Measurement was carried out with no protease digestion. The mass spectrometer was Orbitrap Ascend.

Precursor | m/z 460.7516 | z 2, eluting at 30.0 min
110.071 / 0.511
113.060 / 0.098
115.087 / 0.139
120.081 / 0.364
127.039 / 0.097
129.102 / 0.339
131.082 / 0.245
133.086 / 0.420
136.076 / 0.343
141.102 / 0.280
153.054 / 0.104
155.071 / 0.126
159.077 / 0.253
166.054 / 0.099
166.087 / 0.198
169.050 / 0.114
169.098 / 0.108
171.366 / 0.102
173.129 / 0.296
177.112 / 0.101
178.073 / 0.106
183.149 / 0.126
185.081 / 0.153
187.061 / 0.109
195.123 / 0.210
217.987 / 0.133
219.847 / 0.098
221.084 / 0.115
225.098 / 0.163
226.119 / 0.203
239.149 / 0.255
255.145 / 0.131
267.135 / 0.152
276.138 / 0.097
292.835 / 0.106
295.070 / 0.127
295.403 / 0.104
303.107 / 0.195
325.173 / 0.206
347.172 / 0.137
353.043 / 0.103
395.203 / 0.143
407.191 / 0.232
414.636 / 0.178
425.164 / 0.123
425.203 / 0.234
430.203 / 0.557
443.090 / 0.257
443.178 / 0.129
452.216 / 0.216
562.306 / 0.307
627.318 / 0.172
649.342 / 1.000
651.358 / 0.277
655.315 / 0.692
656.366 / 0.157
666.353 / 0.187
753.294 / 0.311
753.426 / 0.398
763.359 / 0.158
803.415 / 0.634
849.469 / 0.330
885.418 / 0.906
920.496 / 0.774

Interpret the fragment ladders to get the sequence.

The precursor at m/z 460.7516, charge 2+, has a neutral mass of 919.489 Da.

Starting from water plus a proton (19.018), the y series reads from the C-terminus:
y2 255.145: +236.127 = tentatively H + V, order unknown
y 562.306: +307.161 = a gap (residues unknown)
y 649.342: +87.036 = S
y 849.469: +200.127 = tentatively L/I + S, or T + V, order unknown
Whole peptide (MH+) minus the last y ion: 71.03 = A

We read the b series from the N-terminus, starting from a proton (1.007):
b2 159.077: +158.070 = tentatively A + S, or G + T, order unknown
b 666.353: +507.276 = a gap (residues unknown)
b 803.415: +137.062 = H
Gap from the last b ion to MH+ - H2O: 99.07 = V

From b 159.077, y 849.469 and the neutral mass: 87.04 = S
From b 159.077, y 649.342 and the neutral mass: 113.08 = L/I

Result: ASLS<307.161>HV, incomplete where a mass is shown. Mass does not tell L from I, so L stands for either.

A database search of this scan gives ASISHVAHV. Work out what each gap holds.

HVA accounts for the 307.161 gap (calc. 307.164).
The peptide's calculated mass is 919.488 Da.

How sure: 0.98
Annotated peaks:
y6	649.342
prec	920.496
b8	803.415
Imm-H	110.071
y8	849.469
y5	562.306
b2	159.077
a2	131.082
y6++	325.173
b7	666.353
SHVA internal	395.203
y2	255.145